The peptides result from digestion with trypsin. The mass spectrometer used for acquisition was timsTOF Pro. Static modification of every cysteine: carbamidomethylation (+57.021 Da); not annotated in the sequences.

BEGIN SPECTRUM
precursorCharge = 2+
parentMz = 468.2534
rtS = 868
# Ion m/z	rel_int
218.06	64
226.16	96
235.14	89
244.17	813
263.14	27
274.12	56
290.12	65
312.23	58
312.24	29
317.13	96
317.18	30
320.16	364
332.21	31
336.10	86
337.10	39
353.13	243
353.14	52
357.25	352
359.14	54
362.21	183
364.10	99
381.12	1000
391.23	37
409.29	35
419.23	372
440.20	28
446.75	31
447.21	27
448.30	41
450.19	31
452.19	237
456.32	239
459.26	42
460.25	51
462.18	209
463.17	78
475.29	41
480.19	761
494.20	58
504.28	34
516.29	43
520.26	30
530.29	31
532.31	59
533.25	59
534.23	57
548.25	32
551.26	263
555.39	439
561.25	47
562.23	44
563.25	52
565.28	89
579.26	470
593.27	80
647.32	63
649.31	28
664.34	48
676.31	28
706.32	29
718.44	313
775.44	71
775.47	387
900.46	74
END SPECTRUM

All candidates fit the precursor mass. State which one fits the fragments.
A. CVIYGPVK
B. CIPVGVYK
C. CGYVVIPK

It's C: CGYVVIPK. The b and y ion matches total 2 for A, 2 for B and 10 for C.

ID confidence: high
Fragment matches: 381.12 (b3); 244.17 (y2); 480.19 (b4); 579.26 (b5); 555.39 (y5); 775.47 (y7); 419.23 (internal-GYVV); 320.16 (internal-GYV); 357.25 (y3); 718.44 (y6); 551.26 (a5); 353.13 (a3); 456.32 (y4); 452.19 (a4); 462.18 (b4-H2O); 218.06 (b2); 312.23 (internal-VVI); 561.25 (b5-H2O)